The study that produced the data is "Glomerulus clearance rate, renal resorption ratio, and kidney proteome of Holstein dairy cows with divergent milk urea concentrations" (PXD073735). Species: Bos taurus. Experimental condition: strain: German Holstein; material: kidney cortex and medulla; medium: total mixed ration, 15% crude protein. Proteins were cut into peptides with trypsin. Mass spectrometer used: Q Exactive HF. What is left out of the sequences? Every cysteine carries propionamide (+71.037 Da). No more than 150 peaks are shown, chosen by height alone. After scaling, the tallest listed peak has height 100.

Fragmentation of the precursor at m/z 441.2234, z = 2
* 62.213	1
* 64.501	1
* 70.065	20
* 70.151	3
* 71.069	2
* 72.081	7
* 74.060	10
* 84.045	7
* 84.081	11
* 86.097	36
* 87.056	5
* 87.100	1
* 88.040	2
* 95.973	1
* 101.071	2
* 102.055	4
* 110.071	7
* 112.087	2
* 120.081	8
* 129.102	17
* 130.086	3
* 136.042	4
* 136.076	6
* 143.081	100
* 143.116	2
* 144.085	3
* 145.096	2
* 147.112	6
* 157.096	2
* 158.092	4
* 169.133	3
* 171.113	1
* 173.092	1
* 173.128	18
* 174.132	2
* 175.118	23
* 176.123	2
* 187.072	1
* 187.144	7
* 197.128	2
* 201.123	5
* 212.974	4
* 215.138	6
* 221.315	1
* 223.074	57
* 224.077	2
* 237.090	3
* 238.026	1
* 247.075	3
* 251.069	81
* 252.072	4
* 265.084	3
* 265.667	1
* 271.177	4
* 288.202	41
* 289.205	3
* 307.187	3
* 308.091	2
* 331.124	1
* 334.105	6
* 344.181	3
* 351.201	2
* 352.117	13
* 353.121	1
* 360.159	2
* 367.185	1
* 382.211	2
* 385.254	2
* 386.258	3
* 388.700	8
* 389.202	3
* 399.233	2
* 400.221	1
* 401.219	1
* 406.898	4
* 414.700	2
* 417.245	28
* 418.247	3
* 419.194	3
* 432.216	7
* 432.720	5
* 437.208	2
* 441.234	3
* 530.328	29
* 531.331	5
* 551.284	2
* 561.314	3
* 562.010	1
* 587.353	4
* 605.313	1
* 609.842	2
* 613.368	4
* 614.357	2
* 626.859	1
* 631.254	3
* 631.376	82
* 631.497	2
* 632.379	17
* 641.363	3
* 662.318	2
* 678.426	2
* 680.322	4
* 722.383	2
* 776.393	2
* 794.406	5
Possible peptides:
1) SM(+31.99)TLEIR, high, 90%
Modifications: dioxidation on M2; Formula: C35H64N10O14S; Calculated mass: 880.4324 Da; Error: -0.2 ppm; Bond coverage: 6 of 6; Protein match: Succinate dehydrogenase [ubiquinone] flavoprotein subunit, mitochondrial (SDHA, P31039); Location: 347-353; Protein's organism: Bos taurus; Neutral mass: 880.432 Da; Stretches of unproven order: none
Labelled peaks: y1 at 175.118, y2 at 288.202, y3 at 417.245, y4 at 530.328, y4 2+ at 265.667, y5 at 631.376, y6 at 794.406, b2 at 251.069, b3 at 352.117, y1-NH3 at 158.092, y2-NH3 at 271.177, y3-H2O at 399.233, y3-NH3 at 400.221, y5-H2O at 613.368, y5-H2O 2+ at 307.187, y6-H2O at 776.393, y6-H2O 2+ at 388.700, b3-H2O at 334.105, a2 at 223.074, p-H2O 2+ at 432.216, internal-TL-CO at 187.144, internal-TL-H2O at 197.128, internal-TL at 215.138, internal-M(+31.99)T-CO at 237.090, internal-M(+31.99)T-H2O at 247.075, internal-M(+31.99)T at 265.084, internal-TLE at 344.181, immonium T at 74.060, immonium E-H2O at 84.045, immonium L/I at 86.097, immonium E at 102.055, immonium R-NH3 at 112.087, immonium L/I isotope at 87.100, y1 isotope at 176.123, a2 isotope at 224.077, b2 isotope at 252.072, y2 isotope at 289.205, b3 isotope at 353.121, y6-H2O 2+ isotope at 389.202, y3 isotope at 418.247, p-H2O 2+ isotope at 432.720, y4 isotope at 531.331, y5 isotope at 632.379